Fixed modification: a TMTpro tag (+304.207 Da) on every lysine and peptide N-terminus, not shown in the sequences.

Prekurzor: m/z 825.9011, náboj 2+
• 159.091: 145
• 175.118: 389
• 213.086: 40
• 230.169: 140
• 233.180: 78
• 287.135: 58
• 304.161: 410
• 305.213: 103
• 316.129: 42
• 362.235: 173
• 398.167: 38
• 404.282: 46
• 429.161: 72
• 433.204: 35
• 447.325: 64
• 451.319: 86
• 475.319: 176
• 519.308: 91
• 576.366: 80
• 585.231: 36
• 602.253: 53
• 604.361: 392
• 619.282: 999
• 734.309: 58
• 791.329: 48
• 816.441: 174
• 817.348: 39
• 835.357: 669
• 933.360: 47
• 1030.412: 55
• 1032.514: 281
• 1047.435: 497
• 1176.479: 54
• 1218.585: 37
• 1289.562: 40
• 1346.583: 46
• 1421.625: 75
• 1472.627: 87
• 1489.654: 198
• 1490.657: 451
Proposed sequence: GLEPDTDWEER 0.99
Formula: C65[13C]7H108N16[15N]2O26; Monoisotopic mass: 1649.7858 Da; Cleavages seen: 9 of 10; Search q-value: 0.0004; Taxon: Mus musculus
Marked peaks: 619.282 y4, 835.357 y6, 1047.435 y8, 304.161 y2, 604.361 b3, 175.118 y1, 1032.514 b7, 475.319 b2, 816.441 b5, 362.235 b1, 159.091 Imm-W, 305.213 whole tag, 576.366 a3, 429.161 int PDTD, 447.325 a2, 287.135 y2-NH3, 734.309 y5, 1030.412 y8-NH3, 1176.479 y9, 602.253 y4-NH3, 933.360 y7-NH3, 316.129 int WE, 1289.562 y10, 213.086 int PD, 817.348 y6-H2O, 1218.585 b8, 433.204 y3

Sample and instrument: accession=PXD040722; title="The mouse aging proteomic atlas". Derived from Mus musculus. Experimental condition: strain: C57BL/6J; genotype: wild type; mixed in run: ages 6, 15, 24 and 30 months. The protease here was trypsin. The peptides were measured on Orbitrap Fusion Lumos.